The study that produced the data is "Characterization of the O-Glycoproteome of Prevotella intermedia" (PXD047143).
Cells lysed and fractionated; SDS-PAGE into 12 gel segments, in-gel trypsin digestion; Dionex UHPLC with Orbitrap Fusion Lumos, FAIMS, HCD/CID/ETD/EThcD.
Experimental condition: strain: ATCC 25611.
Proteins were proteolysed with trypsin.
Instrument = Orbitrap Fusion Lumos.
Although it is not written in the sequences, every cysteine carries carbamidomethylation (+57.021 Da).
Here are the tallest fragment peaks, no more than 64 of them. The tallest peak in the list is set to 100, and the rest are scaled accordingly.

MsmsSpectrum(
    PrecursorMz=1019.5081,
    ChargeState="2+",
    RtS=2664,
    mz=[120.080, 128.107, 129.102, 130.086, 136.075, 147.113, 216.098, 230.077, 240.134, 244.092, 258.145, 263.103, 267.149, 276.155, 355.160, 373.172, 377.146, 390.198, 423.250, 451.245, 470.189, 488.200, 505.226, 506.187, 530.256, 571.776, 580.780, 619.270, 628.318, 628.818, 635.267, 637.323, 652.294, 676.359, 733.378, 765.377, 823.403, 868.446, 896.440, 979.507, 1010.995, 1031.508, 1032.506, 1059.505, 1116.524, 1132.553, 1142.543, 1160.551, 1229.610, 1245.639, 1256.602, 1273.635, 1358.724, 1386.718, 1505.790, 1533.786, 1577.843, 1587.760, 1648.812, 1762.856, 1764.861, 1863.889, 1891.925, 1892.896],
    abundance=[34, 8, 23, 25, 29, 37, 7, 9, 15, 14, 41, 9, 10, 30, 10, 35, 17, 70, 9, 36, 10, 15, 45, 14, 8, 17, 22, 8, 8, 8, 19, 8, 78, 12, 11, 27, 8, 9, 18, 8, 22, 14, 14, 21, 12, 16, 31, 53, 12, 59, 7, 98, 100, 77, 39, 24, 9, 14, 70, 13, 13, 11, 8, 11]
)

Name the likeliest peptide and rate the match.
FFRPQGYYTLIFDNEK (confident, 99%)

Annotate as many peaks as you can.
120.08,imm F
129.10,y1-H2O+
130.09,y1-NH3+
136.08,imm Y
147.11,y1+
216.10,internal-NE-CO
230.08,internal-DN
244.09,internal-NE
258.15,y2-H2O+
263.10,internal-FD
267.15,a2+
276.16,y2+
373.17,y3-NH3+
377.15,internal-FDN
390.20,y3+
423.25,a3+
451.25,b3+
488.20,y4-NH3+
505.23,y4+
506.19,internal-FDNE
530.26,b8++
571.78,b9-H2O++
580.78,b9++
628.32,b10-H2O++
628.82,b10-H2O++ isotope
635.27,y5-NH3+
637.32,b10++
652.29,y5+
676.36,b5+
733.38,b6+
765.38,y6+
868.45,a7+
896.44,b7+
979.51,y8+
1011.00,precursor-NH3++
1031.51,a8+
1032.51,a8+ isotope
1059.51,b8+
1132.55,a9+
1142.54,b9-H2O+
1160.55,b9+
1245.64,a10+
1256.60,b10-NH3+
1273.64,b10+
1358.72,a11+
1386.72,b11+
1505.79,a12+
1533.79,b12+
1587.76,y13+
1648.81,b13+
1762.86,b14+

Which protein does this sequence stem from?
DUF4348 domain-containing protein (CTM62_12010, A0A2D3LA70), residues 111 to 126; the same sequence is also encoded elsewhere (other genes: 8).

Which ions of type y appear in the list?
y1, y2, y3, y4, y5, y6, y8 and y13.

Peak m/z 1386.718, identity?
The annotation at m/z 1386.718 is b11+, which stands for the first 11 residues (FFRPQGYYTLI), charge 1+.

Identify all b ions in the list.
b3, b5, b6, b7, b8, b9, b10, b11, b12, b13 and b14.